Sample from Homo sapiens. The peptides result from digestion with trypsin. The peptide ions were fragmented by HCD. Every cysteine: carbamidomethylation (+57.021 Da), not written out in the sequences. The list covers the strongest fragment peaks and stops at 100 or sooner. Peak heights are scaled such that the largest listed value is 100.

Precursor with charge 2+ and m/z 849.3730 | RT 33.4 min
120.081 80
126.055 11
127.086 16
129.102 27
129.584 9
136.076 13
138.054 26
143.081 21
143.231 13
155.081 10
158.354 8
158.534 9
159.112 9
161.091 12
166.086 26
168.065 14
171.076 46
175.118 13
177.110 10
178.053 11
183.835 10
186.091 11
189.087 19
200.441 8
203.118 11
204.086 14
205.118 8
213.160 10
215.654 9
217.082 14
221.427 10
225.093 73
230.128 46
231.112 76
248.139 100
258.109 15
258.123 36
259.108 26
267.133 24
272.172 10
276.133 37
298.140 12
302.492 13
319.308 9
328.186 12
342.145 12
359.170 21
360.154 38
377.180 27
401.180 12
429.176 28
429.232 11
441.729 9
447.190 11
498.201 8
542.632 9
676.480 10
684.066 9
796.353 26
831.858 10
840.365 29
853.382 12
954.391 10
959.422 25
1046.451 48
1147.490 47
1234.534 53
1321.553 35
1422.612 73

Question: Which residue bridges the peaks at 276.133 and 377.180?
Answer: A gap of 101.047 fits threonine (T), residue mass 101.048.

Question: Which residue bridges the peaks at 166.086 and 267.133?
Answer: Gap: 101.047 | Match: threonine (T) | Residue mass: 101.048

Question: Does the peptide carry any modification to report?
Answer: No.

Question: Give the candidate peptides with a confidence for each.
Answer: QFTSSTSYNRGDSTF
Probability correct: 99%

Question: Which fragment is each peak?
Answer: y1 166.086, y2 267.133, y7 796.353, y8 959.422, y9 1046.451, y10 1147.490, y11 1234.534, y12 1321.553, y13 1422.612, b2 276.133, b3 377.180, b2-H2O 258.123, b2-NH3 259.108, b3-H2O 359.170, b3-NH3 360.154, b4-NH3 447.190, a2 248.139, parent-H2O++ 840.365, int(TS-CO) 161.091, int(TS-H2O) 171.076, int(TS) 189.087, imm F 120.081, imm Y 136.076

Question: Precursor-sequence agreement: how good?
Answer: We calculate m/z 849.3737, so the error is -0.9 ppm.

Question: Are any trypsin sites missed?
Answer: Cleavage was missed after R10, for a total of 1.

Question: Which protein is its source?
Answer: Fibrinogen alpha chain (FGA, P02671), residues 582 to 596.